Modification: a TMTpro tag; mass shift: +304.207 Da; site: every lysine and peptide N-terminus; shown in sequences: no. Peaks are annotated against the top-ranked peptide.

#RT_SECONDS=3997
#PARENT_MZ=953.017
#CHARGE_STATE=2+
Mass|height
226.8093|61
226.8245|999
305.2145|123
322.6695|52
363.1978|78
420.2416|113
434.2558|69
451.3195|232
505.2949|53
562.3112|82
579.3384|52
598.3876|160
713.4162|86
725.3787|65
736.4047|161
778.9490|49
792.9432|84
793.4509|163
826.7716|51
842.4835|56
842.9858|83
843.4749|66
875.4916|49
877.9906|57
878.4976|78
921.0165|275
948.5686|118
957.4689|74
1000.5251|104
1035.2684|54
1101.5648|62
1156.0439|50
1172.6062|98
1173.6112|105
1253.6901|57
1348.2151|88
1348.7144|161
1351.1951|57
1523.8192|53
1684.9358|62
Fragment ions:
- 305.21: whole tag
- 434.26: b(1)
- 451.32: y(1)
- 505.29: b(2)
- 921.02: prec-CH4SO(2+)
- 948.57: y(6)
- 957.47: b(6)
Top hit: EAM(+15.99)AFSPESLAK (90%)
PTMs: oxidation on M3 | Bond coverage: 4 of 11 | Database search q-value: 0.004 | Protein match: Restriction endonuclease type I HsdR N-terminal domain-containing protein (Bd2673, Q6MJU5) | Organism: Bdellovibrio bacteriovorus
Probable second peptide in the scan: DAAYKEQGLVATTGEDFK [z=3] - y(2) 598.39, y(3) 713.42, b(4) 725.38, y(6) 1000.53, y(8) 1172.61

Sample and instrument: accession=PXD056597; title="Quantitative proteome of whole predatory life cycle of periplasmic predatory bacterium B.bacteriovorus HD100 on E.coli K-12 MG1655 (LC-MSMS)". The sample comes from Bdellovibrio bacteriovorus HD100. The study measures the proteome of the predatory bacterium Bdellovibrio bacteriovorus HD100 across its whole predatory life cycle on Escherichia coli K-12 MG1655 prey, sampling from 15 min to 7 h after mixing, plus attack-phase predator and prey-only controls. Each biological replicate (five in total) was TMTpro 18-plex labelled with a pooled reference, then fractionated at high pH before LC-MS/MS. Sample conditions: strain: HD100 and K-12 MG1655; material: cell pellet; genotype: wild type; medium: Ca/HEPES buffer. enzyme=trypsin. The instrument used was Orbitrap Fusion Lumos.